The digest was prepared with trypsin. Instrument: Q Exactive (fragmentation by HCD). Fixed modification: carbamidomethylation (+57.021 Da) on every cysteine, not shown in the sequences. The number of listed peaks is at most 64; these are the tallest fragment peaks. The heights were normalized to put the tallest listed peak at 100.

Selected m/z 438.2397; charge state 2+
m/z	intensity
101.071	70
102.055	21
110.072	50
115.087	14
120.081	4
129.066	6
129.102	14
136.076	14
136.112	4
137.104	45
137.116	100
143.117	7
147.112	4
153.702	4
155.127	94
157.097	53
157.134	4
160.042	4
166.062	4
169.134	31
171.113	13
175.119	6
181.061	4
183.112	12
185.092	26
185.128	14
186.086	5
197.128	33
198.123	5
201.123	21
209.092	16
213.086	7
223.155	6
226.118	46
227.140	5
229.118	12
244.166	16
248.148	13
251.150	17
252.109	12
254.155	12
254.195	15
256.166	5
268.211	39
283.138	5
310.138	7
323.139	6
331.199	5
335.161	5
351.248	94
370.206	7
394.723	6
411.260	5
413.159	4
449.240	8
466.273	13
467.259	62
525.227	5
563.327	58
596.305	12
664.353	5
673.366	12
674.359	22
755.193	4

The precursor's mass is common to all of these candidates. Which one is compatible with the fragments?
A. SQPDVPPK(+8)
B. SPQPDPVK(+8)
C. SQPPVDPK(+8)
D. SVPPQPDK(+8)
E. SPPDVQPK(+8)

The answer is B. b and y ions matched in the spectrum: 3 for A, 8 for B, 4 for C, 2 for D and 3 for E.

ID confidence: confident
Matched peaks: y1 +K(+8) = 155.127; y2 +V = 254.195; y3 +P = 351.248; y4 +D = 466.273; y5 +P = 563.327; y7^2 +PQ = 394.723; b2 +SP = 185.092; b5 +QPD = 525.227; y1-H2O = 137.116; y6-NH3 = 674.359; a2 = 157.097; int(PDP) = 310.138; Q immonium = 101.071